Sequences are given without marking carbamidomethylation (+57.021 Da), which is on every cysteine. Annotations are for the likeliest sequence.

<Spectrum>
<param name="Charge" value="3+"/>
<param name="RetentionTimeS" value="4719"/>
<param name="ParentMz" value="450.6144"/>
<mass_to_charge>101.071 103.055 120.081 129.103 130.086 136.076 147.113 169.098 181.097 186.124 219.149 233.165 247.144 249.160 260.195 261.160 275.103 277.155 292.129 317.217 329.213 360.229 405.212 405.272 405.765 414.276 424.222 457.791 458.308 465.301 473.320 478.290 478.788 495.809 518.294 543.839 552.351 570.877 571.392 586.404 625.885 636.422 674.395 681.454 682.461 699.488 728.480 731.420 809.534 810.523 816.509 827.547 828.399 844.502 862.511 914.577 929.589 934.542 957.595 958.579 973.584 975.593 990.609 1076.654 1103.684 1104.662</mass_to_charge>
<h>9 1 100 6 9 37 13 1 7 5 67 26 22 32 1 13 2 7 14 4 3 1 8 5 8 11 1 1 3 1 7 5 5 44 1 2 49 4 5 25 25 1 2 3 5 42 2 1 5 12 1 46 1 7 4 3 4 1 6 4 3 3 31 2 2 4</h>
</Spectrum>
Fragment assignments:
- 101.071: imm. Q
- 120.081: imm. F
- 129.103: y1-H2O
- 130.086: y1-NH3
- 136.076: imm. Y
- 147.113: y1
- 219.149: a2
- 233.165: FL-CO internal
- 247.144: b2
- 249.160: LY-CO internal
- 260.195: y2
- 261.160: FL internal
- 277.155: LY internal
- 292.129: YQ internal
- 317.217: y3
- 360.229: b3
- 405.212: LYQ internal
- 405.765: y7-NH3++
- 414.276: y7++
- 424.222: FLY internal
- 473.320: y4
- 495.809: y8++
- 518.294: LYQI internal
- 543.839: y9-NH3++
- 552.351: y9++
- 586.404: y5
- 625.885: y10++
- 682.461: y6-NH3
- 699.488: y6
- 810.523: y7-NH3
- 827.547: y7
- 973.584: y8-NH3
- 990.609: y8
Ranked matches:
1. VFLYQILRGLK, confident, 99%
Theoretical neutral mass: 1348.8231 Da | Cleavages seen: 10 of 10 | Protein match: Serine/threonine-protein kinase NLK (NLK, Q9UBE8) | Location: 243-253 | Measured neutral mass: 1348.821 Da

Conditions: Derived from Homo sapiens. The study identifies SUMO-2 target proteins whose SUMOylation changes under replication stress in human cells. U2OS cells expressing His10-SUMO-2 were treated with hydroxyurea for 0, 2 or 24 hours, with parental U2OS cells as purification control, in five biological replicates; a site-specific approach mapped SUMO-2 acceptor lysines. Sample conditions: strain: U2OS; treatment: hydroxyurea; time: 2 h; extract: His10-SUMO-2 conjugate purification (denaturing). Digestion of the proteins employed trypsin. Acquired with HCD fragmentation.